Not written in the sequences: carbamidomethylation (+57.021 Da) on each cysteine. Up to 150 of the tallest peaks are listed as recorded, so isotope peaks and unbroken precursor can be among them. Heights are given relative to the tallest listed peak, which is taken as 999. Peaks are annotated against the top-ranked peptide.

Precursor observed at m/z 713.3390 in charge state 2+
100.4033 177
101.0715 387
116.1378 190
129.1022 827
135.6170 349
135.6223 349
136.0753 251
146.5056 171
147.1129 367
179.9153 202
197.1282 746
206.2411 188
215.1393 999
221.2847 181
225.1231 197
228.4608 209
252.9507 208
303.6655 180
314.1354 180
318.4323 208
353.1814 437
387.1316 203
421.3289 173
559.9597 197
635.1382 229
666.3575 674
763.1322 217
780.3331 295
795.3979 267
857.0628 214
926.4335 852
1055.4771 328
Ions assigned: imm. Q 101.0715 | y1-H2O 129.1022 | imm. Y 136.0753 | y1 147.1129 | a2 215.1393 | b2-H2O 225.1231 | b3-H2O 353.1814 | y5 666.3575 | y6 795.3979 | y7 926.4335 | y8 1055.4771
Sequences that fit:
  ELQEMEARYEK: very strong
Explained intensity: 52%
Bond coverage: 5 of 10
Measured neutral mass: 1424.663 Da
Stretches of unproven order: E1-Q3, A7-E10

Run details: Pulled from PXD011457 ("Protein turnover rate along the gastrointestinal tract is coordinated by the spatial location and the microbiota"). Organism(s): Mus musculus. The protease used was trypsin. Fragmented using HCD.